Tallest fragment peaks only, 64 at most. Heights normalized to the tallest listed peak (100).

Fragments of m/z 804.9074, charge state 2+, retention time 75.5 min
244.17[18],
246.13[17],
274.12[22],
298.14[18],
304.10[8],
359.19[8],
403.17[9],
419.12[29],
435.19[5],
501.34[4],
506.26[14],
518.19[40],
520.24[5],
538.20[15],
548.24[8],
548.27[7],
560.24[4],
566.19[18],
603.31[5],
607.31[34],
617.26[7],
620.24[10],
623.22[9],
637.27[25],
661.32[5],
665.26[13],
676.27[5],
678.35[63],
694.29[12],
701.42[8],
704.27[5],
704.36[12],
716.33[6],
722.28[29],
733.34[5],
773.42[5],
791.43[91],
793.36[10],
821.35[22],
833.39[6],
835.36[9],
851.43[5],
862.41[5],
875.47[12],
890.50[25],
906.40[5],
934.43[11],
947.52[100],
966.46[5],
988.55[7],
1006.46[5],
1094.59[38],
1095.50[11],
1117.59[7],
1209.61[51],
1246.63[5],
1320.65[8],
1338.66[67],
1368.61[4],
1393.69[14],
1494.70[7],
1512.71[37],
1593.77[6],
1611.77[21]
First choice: SQFEELC[+71.0371]AELLQK
Estimated probability: 90%
Could also be: none found
Modified residues: propionamide on C7
Molecular formula: C70H113N17O24S
Explained intensity: 6%
Species: Homo sapiens
Measured neutral mass: 1607.800 Da
Residues whose order the peaks leave open: S1-Q2, A8-E9, L10-K13
What each peak is:
| m/z | ion |
|---|---|
| 1393.69 | y11+ |
| 875.47 | y7+ |
| 701.42 | y6+ |
| 1117.59 | y9+ |
| 988.55 | y8+ |
| 716.33 | b6-H2O+ |
| 1246.63 | y10+ |
| 501.34 | y4+ |

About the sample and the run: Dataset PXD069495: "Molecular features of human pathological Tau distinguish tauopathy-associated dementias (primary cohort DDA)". Biological source: Homo sapiens. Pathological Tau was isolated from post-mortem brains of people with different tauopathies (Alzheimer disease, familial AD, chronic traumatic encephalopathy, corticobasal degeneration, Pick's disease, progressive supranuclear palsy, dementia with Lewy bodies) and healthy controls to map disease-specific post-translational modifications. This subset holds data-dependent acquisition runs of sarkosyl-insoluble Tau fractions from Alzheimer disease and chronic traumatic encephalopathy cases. The digest was prepared with trypsin. Data were collected on timsTOF Pro.